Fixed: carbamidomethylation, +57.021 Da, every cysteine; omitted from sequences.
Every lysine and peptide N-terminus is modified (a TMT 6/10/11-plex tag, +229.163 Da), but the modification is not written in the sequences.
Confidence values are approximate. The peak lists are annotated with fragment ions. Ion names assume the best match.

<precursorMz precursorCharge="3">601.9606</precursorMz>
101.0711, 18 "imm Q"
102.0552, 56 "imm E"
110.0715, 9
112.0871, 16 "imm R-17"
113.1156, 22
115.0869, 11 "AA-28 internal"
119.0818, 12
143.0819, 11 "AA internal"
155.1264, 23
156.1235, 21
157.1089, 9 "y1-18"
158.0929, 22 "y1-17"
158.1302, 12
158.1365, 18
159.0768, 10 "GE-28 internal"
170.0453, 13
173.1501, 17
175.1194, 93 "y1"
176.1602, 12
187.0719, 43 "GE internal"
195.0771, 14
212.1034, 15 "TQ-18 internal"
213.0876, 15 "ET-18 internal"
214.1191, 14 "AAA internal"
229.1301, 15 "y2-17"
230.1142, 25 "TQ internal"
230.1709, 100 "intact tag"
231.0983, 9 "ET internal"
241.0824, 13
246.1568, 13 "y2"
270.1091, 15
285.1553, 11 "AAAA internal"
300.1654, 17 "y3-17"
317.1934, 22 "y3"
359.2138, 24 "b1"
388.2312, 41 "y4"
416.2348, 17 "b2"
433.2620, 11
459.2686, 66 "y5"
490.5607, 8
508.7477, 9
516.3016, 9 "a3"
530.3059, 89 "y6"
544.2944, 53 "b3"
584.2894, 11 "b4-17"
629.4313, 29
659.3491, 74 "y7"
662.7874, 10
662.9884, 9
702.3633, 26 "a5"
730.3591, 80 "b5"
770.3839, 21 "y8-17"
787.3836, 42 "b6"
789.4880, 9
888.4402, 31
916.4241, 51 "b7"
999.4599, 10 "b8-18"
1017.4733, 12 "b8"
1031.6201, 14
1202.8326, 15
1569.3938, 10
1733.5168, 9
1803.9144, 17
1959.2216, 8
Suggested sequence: EGQGEGETQEAAAAAR
Estimated probability: 99%
Calculated monoisotopic mass: 1802.8598 Da; Matched intensity: 75%; Bond coverage: 14 of 15; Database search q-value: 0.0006; Protein's organism: Homo sapiens; Precursor neutral mass: 1802.860 Da

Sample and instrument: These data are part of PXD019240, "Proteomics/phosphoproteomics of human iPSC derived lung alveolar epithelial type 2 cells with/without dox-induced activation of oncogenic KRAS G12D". The biological material was derived from Homo sapiens. Protein cleavage by trypsin. Acquisition was done on Q Exactive HF-X. Fragments with a clear isotope pattern were recalculated as singly charged ions.